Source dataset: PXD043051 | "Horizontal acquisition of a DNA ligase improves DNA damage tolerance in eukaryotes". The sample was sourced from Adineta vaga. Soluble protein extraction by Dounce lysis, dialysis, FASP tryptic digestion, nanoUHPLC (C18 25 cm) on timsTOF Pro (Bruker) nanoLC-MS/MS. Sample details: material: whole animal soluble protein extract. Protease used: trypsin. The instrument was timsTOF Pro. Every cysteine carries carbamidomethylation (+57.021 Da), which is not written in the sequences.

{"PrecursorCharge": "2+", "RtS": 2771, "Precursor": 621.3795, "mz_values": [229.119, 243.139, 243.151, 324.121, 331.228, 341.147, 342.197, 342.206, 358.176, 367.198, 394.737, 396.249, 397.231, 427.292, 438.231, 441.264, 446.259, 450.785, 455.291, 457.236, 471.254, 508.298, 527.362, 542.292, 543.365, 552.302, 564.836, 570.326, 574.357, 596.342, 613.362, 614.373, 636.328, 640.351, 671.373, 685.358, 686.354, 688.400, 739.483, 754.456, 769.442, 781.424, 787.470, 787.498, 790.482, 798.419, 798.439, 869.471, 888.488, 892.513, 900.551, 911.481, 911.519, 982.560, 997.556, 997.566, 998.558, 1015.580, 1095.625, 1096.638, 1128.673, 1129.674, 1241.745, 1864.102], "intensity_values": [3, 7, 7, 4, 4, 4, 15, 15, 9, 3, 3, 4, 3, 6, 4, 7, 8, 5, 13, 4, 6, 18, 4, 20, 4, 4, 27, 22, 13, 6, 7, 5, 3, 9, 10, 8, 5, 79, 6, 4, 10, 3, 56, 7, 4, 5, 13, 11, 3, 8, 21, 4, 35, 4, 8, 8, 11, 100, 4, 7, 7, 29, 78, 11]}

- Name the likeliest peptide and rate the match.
  LLDLVNKDIAK, probability 99%

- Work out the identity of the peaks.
  int. LD at 229.12, y3 at 331.23, b3 at 342.21, a4 at 427.29, y4 at 446.26, y8²⁺ at 450.79, b4 at 455.29, int. NKDI at 471.25, y9²⁺ at 508.30, y10²⁺ at 564.84, y5 at 574.36, y6-NH3 at 671.37, y6 at 688.40, y7-H2O at 769.44, y7 at 787.47, y8 at 900.55, b8 at 911.52, y9-H2O at 997.57, y9-NH3 at 998.56, y9 at 1015.58, b10 at 1095.63, y10 at 1128.67, prec at 1241.75